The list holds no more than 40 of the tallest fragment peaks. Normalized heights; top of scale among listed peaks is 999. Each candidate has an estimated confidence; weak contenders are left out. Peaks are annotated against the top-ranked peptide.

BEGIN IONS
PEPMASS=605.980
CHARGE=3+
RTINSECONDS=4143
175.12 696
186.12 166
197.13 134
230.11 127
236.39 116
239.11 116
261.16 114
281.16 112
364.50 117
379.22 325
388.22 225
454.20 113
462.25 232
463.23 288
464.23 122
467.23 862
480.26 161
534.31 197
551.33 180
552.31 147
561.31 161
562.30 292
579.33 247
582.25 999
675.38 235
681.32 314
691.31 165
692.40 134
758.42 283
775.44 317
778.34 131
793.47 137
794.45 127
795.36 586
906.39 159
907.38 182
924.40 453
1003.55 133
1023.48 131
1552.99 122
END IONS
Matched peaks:
y1 +R 175.12
y3 +YE 467.23
y4 +D 582.25
y5 +V 681.32
y6 +N 795.36
y7 +E 924.40
y8 +V 1023.48
b4 480.26
b5 +V 579.33
b6 +L 692.40
b7 +T 793.47
y6-NH3 778.34
y7-H2O 906.39
y7-NH3 907.38
y7-NH3^2 454.20
b4-H2O 462.25
b4-NH3 463.23
b5-H2O 561.31
b5-NH3 562.30
b5-H2O^2 281.16
b6-NH3 675.38
b7-H2O 775.44
b7-H2O^2 388.22
b9-H2O 1003.55
a5 551.33
internal TH 239.11
Peptide matches:
#1 QLTHVLTVENVDYER (firm, 99%)
Modifications: none | Molecular formula: C79H126N22O27 | Cleavages seen: 10 of 14 | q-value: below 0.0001

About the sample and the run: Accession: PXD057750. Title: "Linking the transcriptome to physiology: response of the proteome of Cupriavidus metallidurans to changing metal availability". This one is from Cupriavidus metallidurans CH34. Experimental condition: medium: Tris-buffered mineral salt medium with sodium gluconate. The protein sample was treated with trypsin for digestion. Acquired on Orbitrap Exploris 480 with HCD.